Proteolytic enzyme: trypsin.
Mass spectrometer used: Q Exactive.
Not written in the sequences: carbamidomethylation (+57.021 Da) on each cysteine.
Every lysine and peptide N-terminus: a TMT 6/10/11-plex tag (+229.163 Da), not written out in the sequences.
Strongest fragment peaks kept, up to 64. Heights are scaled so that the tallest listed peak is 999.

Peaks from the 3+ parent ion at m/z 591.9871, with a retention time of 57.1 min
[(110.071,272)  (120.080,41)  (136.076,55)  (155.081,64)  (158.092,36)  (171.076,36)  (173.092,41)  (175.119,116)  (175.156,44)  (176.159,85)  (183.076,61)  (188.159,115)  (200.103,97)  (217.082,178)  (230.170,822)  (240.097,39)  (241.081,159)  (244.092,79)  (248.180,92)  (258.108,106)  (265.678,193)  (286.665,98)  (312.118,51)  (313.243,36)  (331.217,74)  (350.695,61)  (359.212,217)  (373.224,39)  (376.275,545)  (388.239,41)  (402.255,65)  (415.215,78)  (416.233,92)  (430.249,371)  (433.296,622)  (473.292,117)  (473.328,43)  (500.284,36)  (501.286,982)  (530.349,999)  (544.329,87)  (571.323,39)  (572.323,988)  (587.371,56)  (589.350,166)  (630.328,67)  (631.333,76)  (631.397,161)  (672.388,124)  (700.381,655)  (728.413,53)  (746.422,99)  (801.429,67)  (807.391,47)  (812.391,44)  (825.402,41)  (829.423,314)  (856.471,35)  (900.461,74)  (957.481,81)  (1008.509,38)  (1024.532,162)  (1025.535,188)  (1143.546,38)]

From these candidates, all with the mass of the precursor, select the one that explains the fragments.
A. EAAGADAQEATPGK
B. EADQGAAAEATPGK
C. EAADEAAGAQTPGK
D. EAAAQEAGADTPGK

Best fit: D
The number of matched b and y ions is 9 for A, 8 for B, 9 for C and 15 for D.

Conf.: 0.99
Peak identities: 530.35 [y3], 572.32 [b4], 501.29 [b3], 230.17 [tag ion], 700.38 [b5], 433.30 [y2], 376.28 [y1], 430.25 [b2], 829.42 [b6], 359.21 [b1], 265.68 [y3(2+)], 217.08 [int. DT], 631.40 [y4], 672.39 [a5], 473.29 [a3], 258.11 [int. QE], 746.42 [y5], 200.10 [int. AQ], 544.33 [a4], 957.48 [b8], 244.09 [int. GAD], 331.22 [a1], 900.46 [b7], 801.43 [a6], 402.26 [a2], 155.08 [int. PG], 728.41 [y5-H2O], 812.39 [b6-NH3], 240.10 [int. QE-H2O], 1143.55 [b10], 856.47 [y7-H2O]